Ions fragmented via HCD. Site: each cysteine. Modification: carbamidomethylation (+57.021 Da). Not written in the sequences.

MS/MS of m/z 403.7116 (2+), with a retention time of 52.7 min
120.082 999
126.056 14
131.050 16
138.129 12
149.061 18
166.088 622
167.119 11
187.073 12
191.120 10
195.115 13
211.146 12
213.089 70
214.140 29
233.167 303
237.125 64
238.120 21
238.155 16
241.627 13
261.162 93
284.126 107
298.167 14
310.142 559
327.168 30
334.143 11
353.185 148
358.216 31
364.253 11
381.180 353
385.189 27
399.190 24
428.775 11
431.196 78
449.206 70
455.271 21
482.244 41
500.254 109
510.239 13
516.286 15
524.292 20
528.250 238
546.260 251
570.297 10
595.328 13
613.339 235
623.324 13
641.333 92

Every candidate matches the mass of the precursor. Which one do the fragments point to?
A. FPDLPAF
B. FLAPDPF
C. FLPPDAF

C, sequence FLPPDAF.

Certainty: fairly confident
What each peak is: y1 166.088, y2 237.125, y4 449.206, y5 546.260, b2 261.162, b3 358.216, b4 455.271, b5 570.297, b6 641.333, y3-H2O 334.143, y4-H2O 431.196, y5-H2O 528.250, b6-H2O 623.324, a2 233.167, a6 613.339, internal PP-CO 167.119, internal DA 187.073, internal PP 195.115, internal LP 211.146, internal PD 213.089, internal PDA 284.126, internal PPD 310.142, internal PPDA 381.180, F immonium 120.082